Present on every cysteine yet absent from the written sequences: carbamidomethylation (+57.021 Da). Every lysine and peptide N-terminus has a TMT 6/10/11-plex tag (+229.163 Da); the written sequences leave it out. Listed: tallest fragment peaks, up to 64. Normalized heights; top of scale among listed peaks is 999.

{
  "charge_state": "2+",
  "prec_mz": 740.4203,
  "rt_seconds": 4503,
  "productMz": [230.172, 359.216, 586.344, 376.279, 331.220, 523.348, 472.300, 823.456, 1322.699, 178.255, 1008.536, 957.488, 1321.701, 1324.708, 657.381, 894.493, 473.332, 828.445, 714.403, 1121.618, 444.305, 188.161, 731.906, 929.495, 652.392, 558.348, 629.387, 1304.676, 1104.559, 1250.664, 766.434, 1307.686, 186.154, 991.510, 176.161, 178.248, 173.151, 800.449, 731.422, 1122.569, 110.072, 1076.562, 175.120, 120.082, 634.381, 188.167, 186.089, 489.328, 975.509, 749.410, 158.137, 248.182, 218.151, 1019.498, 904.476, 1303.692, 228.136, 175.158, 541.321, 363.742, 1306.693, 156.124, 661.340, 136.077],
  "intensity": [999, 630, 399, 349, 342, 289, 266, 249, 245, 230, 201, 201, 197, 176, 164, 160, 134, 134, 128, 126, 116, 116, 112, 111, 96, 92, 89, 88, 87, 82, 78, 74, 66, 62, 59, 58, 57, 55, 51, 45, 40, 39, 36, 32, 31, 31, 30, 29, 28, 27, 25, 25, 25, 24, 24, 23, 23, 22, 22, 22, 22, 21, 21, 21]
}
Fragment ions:
m/z 376.28: y(1)
m/z 523.35: y(2)
m/z 652.39: y(3)
m/z 766.43: y(4)
m/z 823.46: y(5)
m/z 894.49: y(6)
m/z 1008.54: y(7)
m/z 1121.62: y(8)
m/z 359.22: b(1)
m/z 472.30: b(2)
m/z 586.34: b(3)
m/z 657.38: b(4)
m/z 714.40: b(5)
m/z 828.45: b(6)
m/z 957.49: b(7)
m/z 1104.56: b(8)
m/z 634.38: y(3)-H2O
m/z 749.41: y(4)-NH3
m/z 991.51: y(7)-NH3
m/z 331.22: a(1)
m/z 444.31: a(2)
m/z 558.35: a(3)
m/z 629.39: a(4)
m/z 800.45: a(6)
m/z 929.50: a(7)
m/z 1076.56: a(8)
m/z 731.91: prec-NH3^2+
m/z 186.09: NA internal
m/z 228.14: LN internal
m/z 120.08: imm. F
m/z 230.17: cleaved tag
Putative peptide: ELNAGNEFK (high)
Modified residues: only the fixed ones | Precursor mass error: +8.5 ppm | Intensity explained: 73% | Backbone bonds with an ion: 8 of 8 | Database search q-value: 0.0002 | Species: Desulfitobacterium hafniense | Measured neutral mass: 1478.826 Da | Residues whose order the peaks leave open: none

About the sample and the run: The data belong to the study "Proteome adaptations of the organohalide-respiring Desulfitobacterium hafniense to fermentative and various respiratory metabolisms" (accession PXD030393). This sample is of Desulfitobacterium hafniense DCB-2 origin. Proteolysis: trypsin. The instrument was Orbitrap Fusion Lumos, and the fragmentation method was HCD.